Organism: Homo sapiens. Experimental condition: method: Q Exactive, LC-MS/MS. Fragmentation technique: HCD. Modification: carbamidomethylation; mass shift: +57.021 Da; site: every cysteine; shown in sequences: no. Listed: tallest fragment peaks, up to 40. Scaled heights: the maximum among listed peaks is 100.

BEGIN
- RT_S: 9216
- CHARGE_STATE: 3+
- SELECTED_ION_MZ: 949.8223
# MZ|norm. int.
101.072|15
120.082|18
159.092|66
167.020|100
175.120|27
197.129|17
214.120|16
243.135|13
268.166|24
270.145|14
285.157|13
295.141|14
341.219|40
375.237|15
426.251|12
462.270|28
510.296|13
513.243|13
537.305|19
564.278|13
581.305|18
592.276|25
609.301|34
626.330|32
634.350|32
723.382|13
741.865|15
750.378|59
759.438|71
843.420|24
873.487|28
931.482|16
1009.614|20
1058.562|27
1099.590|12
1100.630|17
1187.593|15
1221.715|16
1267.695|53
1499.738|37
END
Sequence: LNANNVPATPVAWPSQEGQNPSLSSIR
Confidence: 0.90
Competing matches: none close
Error: +4.9 ppm; Share of listed intensity explained: 55%; Protein: Carbamoyl-phosphate synthase [ammonia], mitochondrial (CPS1, P31327); Protein's organism: Homo sapiens; Residues the ladder does not order: L1-V6, A8-A12, P14-E17, G18-Q19, P21-L23, S25-I26
Peak labels:
- y(1)+, 175.120
- y(3)+, 375.237
- y(4)+, 462.270
- y(7)+, 759.438
- y(8)+, 873.487
- y(10)+, 1058.562
- y(14)+, 1499.738
- y(14)++, 750.378
- y(15)++, 843.420
- b(6)+, 626.330
- b(7)+, 723.382
- y(14)-NH3++, 741.865
- b(6)-NH3+, 609.301
- internal-VP, 197.129
- internal-NV, 214.120
- internal-VPA, 268.166
- internal-PAT, 270.145
- internal-PATPVA, 537.305
- Imm-Q, 101.072
- Imm-W, 159.092